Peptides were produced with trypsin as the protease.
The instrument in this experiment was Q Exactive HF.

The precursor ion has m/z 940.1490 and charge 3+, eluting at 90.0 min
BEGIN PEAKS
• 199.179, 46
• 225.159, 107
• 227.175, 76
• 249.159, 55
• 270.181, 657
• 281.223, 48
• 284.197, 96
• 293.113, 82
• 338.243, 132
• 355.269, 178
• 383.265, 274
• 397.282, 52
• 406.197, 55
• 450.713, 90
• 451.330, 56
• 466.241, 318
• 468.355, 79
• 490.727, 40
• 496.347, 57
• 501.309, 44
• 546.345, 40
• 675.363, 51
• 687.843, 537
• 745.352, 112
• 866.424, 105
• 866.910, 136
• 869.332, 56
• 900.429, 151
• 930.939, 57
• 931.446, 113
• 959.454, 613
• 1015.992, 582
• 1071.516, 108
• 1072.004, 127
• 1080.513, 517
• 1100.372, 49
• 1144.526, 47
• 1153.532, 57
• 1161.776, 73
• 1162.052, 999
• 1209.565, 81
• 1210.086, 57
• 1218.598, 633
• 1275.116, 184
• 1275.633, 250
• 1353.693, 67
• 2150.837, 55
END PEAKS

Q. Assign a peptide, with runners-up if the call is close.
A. LGVLLYEIGELEDLFVDRYDQYR
Est. probability: 99%

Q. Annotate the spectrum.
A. 199.179: int. LL-CO; 227.175: int. LL; 270.181: b3; 293.113: int. YE; 355.269: a4; 383.265: b4; 406.197: int. LYE; 450.713: y6^2; 466.241: y3; 468.355: a5; 496.347: b5; 687.843: y10^2; 745.352: y11^2; 866.424: y13^2; 900.429: y6; 930.939: y14^2; 931.446: y14^2 13C; 959.454: y15^2; 1015.992: y16^2; 1071.516: y17-H2O^2; 1072.004: y17-NH3^2; 1080.513: y17^2; 1153.532: y18-NH3^2; 1162.052: y18^2; 1209.565: y19-H2O^2; 1210.086: y19-NH3^2; 1218.598: y19^2; 1275.116: y20^2

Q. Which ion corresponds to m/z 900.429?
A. You are looking at y6 at m/z 900.429, which corresponds to the last 6 residues (RYDQYR), charge 1+.

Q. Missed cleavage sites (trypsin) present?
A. The enzyme failed to cut after R18, giving a count of 1.